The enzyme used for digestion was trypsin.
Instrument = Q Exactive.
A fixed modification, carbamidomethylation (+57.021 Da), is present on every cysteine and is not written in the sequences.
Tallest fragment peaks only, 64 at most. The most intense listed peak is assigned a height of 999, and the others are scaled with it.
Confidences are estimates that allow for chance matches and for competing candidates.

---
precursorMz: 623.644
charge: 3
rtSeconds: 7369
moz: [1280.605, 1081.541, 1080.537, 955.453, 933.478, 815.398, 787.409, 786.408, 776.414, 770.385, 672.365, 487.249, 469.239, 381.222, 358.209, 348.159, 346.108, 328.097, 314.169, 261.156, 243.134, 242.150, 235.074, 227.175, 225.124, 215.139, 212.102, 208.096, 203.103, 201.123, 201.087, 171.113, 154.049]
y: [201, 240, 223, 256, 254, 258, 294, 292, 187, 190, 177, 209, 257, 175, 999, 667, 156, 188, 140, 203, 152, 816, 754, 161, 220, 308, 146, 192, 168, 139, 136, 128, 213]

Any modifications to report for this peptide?
Yes. Present: oxidation on M4.

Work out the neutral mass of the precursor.
The neutral mass is 1867.910 Da, from (m/z − 1.00728) × 3.

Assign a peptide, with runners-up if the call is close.
IQSM(+15.99)LAEFFNGKEPNK
Posterior probability: 99%

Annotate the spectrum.
358.209: y3
242.150: b2
235.074: internal-SM(+15.99)
348.159: internal-SM(+15.99)L
787.409: y7 isotope
786.408: y7
469.239: y4-H2O
933.478: y8
1081.541: y9 isotope
1080.537: y9
225.124: b2-NH3
487.249: y4
261.156: y2
672.365: y6
212.102: internal-PN
314.169: internal-LAE
201.087: internal-AE